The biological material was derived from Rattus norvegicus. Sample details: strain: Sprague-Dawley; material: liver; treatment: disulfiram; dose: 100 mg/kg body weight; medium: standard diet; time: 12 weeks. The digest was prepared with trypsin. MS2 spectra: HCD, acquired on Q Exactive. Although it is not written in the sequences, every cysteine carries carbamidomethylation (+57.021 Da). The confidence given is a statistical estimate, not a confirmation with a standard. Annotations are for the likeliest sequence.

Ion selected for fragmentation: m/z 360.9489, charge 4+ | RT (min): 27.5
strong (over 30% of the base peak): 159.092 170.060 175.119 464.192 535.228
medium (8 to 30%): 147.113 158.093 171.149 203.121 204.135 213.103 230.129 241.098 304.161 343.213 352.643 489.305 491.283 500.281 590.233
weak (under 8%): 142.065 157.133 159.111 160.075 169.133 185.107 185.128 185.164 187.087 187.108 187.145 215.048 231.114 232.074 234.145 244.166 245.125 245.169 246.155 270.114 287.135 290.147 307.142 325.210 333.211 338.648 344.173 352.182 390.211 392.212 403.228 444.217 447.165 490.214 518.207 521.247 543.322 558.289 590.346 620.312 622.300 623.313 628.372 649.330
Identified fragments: 158.093 -> y1-NH3 | 175.119 -> y1 | 290.147 -> y2 | 403.228 -> y3 | 500.281 -> y4 | 628.372 -> y5
Assignment: VHHDQPVKPLDR
Assignment confidence: highly likely
Next best: none
Chemical formula: C63H101N21O18; Calculated mass: 1439.7633 Da; Precursor mass error: +2.2 ppm; Intensity explained: 18%; Backbone bonds with an ion: 5 of 11; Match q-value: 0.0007; From protein: glucuronosyltransferase (Ugt2a3, A6KU29); Species: Rattus norvegicus; Neutral mass: 1439.766 Da